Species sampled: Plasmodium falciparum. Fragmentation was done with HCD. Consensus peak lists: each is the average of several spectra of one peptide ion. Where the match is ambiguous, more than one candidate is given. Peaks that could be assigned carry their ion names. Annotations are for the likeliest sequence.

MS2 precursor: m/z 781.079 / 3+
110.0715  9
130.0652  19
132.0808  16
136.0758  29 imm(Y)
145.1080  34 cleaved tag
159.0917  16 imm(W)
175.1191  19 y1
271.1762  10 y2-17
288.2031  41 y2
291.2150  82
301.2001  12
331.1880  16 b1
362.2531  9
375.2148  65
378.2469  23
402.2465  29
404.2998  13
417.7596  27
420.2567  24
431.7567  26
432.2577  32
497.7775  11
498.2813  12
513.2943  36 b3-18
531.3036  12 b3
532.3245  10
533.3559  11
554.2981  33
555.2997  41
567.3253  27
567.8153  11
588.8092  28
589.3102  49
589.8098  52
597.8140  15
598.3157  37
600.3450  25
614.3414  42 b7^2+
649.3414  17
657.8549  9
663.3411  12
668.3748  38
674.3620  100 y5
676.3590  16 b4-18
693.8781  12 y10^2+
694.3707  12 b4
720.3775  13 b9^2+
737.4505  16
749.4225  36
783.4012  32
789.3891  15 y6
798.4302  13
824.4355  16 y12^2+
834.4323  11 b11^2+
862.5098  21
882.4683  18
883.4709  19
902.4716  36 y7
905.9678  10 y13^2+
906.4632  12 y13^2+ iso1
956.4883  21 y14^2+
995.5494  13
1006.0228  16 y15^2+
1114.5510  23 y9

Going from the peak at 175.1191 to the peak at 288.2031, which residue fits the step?
The gap amounts to 113.0840; the matching residue is leucine or isoleucine (L/I) at residue mass 113.0841.

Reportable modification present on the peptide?
Yes. To report: an iTRAQ 4-plex tag on the N-terminus and an iTRAQ 4-plex tag on K7.

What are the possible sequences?
  [iTRAQ4plex]-WVTYFNK[iTRAQ4plex]PDIDAWELR	0.99

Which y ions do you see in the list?
y1, y2, y5, y6, y7, y9, y10, y12, y13, y14 and y15.

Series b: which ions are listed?
b1, b3, b4, b7, b9 and b11.